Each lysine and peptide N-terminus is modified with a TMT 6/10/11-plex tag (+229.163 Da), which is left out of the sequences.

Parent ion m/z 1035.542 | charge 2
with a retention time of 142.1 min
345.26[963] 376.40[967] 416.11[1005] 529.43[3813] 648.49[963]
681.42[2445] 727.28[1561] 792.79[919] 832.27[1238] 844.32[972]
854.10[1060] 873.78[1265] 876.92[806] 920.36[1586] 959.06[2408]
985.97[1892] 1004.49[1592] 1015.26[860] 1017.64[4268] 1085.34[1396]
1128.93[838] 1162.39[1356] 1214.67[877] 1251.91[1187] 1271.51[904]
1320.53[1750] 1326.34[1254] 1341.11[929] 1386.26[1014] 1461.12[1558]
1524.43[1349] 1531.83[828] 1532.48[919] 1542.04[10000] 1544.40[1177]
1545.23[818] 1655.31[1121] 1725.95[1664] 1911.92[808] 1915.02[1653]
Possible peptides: {"DALPTEEEQFAAYK": "secure"}
Chemical formula: C88[13C]8H146N18[15N]2O30 | Share of listed intensity explained: 38% | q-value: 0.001 | Stretches of unproven order: P4-T5, E7-F10
Peak assignments: 1542.04 = y11 | 529.43 = b3 | 681.42 = y4 | 1725.95 = y13 | 727.28 = b5 | 416.11 = b2 | 376.40 = y1 | 345.26 = b1 | 1214.67 = y8 | 1531.83 = b12

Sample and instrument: The protease here was trypsin. Mass spectrometer: Orbitrap Fusion Lumos. Fragmentation method: CID. Fragment masses are of low resolution, good to about 0.5 m/z.